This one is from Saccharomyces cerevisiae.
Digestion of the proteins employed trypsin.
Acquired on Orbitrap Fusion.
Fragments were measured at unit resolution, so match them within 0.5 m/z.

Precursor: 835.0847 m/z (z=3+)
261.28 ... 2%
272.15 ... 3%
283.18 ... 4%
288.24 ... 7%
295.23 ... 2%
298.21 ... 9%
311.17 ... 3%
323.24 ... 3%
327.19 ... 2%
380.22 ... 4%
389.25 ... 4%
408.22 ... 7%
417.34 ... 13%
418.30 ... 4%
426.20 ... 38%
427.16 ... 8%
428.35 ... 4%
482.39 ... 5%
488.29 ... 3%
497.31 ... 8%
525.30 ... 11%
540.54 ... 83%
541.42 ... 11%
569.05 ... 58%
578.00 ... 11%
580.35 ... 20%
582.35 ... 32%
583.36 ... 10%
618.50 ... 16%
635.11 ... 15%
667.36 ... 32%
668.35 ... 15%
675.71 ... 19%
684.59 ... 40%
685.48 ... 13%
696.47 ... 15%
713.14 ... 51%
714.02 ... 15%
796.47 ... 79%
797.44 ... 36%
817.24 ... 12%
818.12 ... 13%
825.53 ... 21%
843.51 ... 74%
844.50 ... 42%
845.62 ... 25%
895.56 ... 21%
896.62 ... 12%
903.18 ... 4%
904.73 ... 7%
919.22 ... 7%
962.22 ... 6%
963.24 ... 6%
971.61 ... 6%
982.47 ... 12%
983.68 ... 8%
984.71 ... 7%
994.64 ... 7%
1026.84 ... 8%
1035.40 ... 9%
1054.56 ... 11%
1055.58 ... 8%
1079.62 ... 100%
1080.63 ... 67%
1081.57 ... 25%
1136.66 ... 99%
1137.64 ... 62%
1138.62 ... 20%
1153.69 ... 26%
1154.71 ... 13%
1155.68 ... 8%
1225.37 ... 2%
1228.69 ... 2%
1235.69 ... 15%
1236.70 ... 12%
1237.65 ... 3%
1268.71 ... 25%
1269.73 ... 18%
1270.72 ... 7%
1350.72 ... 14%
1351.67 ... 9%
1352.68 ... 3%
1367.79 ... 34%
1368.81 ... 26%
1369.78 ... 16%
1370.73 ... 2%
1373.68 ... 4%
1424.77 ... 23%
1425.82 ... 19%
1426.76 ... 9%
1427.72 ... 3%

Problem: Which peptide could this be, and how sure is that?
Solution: TPVPSTLM(ox)PGGVDVGPSVESYELR - 0.99

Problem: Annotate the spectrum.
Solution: 288.24 -> y2 | 298.21 -> b3 | 417.34 -> y3 | 418.30 -> y3 isotope | 482.39 -> b5 | 540.54 -> y9 2+ | 569.05 -> y10 2+ | 580.35 -> y4 | 618.50 -> y11 2+ | 635.11 -> b13 2+ | 667.36 -> y5 | 668.35 -> y5 isotope | 675.71 -> b14-H2O 2+ or y12 2+ | 684.59 -> b14 2+ | 696.47 -> b7 | 713.14 -> b15 2+ | 796.47 -> y6 | 797.44 -> y6 isotope | 825.53 -> b8-H2O | 843.51 -> b8 | 844.50 -> b8 isotope | 895.56 -> y7 | 896.62 -> y7 isotope | 904.73 -> y17 2+ | 919.22 -> b19 2+ | 982.47 -> y8 | 1054.56 -> b11 | 1055.58 -> b11 isotope | 1079.62 -> y9 | 1080.63 -> y9 isotope | 1136.66 -> y10 | 1137.64 -> y10 isotope | 1153.69 -> b12 | 1154.71 -> b12 isotope | 1235.69 -> y11 | 1236.70 -> y11 isotope | 1268.71 -> b13 | 1269.73 -> b13 isotope | 1350.72 -> y12 | 1351.67 -> y12 isotope | 1367.79 -> b14 | 1368.81 -> b14 isotope | 1424.77 -> b15 | 1425.82 -> b15 isotope

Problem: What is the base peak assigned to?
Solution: The ion y9 accounts for m/z 1079.62: the last 9 residues (PSVESYELR), charge 1+.

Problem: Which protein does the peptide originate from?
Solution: SWI/SNF chromatin-remodeling complex subunit SNF5 (SNF5, P18480), residues 732 to 755.

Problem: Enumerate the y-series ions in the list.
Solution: y2, y3, y4, y5, y6, y7, y8, y9, y10, y11, y12 and y17.

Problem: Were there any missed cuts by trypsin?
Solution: The peptide contains none.